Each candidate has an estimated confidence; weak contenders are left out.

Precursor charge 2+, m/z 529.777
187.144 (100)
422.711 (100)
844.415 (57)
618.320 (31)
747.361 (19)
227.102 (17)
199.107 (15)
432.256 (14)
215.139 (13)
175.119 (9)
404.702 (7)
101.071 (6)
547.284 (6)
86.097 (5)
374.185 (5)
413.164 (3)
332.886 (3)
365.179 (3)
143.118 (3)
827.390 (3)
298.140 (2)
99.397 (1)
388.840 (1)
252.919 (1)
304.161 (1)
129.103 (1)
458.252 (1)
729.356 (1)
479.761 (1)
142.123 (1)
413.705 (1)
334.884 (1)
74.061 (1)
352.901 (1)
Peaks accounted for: y1 175.119, y2 304.161, y3 432.256, y4 547.284, y5 618.320, y6 747.361, y6²⁺ 374.185, y7 844.415, y7²⁺ 422.711, b2 215.139, y6-H2O 729.356, y6-H2O²⁺ 365.179, y7-NH3 827.390, y7-H2O²⁺ 413.705, a1 74.061, a2 187.144, internal-PE-CO 199.107, internal-PE 227.102, internal-PEA 298.140, internal-PEAD 413.164, L/I immonium 86.097
ID: TLPEADKER
Confidence: very strong
Calculated mass: 1057.5404 Da
Share of listed intensity explained: 93%
Cleavages seen: 7 of 8
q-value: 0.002
Neutral mass: 1057.539 Da
Specificity: one end was not made by the enzyme
Residues whose order the peaks leave open: T1-L2

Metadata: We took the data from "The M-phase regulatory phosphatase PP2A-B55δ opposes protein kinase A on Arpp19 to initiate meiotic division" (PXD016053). Species of origin: Xenopus laevis. Digestion of the proteins employed trypsin. The measurements were made on Q Exactive Plus.